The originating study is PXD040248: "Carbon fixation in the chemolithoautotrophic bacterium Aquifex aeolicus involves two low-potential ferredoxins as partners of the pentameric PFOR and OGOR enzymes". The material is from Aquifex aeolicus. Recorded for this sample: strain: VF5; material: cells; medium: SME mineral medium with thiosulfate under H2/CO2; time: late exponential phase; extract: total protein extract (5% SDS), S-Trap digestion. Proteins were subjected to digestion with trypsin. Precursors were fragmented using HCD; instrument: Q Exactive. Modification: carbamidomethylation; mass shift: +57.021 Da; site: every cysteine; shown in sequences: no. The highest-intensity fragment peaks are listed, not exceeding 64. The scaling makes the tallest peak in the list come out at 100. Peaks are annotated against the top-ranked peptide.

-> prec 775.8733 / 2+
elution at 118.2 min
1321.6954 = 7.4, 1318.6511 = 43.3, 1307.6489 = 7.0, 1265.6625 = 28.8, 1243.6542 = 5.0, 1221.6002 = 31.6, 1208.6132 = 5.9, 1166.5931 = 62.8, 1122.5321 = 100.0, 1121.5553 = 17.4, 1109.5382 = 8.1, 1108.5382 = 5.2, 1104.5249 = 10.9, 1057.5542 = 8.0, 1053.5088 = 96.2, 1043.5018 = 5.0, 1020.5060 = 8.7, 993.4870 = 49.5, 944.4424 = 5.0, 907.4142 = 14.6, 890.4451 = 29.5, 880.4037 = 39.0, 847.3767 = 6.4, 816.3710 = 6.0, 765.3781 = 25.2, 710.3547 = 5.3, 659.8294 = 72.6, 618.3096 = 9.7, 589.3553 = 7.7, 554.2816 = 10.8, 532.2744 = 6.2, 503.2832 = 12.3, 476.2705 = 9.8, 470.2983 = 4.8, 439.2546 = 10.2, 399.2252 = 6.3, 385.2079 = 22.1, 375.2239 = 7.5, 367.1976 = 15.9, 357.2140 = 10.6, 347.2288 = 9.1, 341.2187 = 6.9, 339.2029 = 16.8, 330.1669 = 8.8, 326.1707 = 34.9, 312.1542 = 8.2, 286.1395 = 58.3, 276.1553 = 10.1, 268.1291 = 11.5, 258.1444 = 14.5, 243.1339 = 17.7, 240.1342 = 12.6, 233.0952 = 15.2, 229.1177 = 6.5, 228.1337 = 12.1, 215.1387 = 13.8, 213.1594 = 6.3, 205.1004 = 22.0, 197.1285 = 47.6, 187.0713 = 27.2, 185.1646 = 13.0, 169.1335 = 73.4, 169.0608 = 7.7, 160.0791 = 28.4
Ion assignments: 205.1004 [a2] | 233.0952 [b2] | 258.1444 [y2-H2O] | 276.1553 [y2] | 326.1707 [internal-PVE] | 357.2140 [y3-H2O] | 375.2239 [y3] | 439.2546 [internal-PVEL] | 503.2832 [y4] | 554.2816 [internal-PVELD] | 618.3096 [y5] | 659.8294 [y11 2+] | 710.3547 [y12 2+] | 765.3781 [y6] | 880.4037 [y7] | 993.4870 [y8] | 1104.5249 [y9-H2O] | 1122.5321 [y9] | 1221.6002 [y10] | 1318.6511 [y11]
Leading candidate: MTPVELDFDQVEK (0.99)
Modified residues: none
Formula: C68H107N15O24S
Monoisotopic mass: 1549.7334 Da
Mass error: -0.9 ppm
Bond coverage: 11 of 12
Protein's organism: Aquifex aeolicus
Residues whose order the peaks leave open: E12-K13
Likely co-fragmented peptide: EGVVIYDGEIESLK (2+, m/z 775.90): 187.0713 [b2] | 286.1395 [b3] | 347.2288 [y3] | 385.2079 [b4] | 476.2705 [y4] | 589.3553 [y5] | 890.4451 [y8] | 1053.5088 [y9] | 1166.5931 [y10] | 1265.6625 [y11]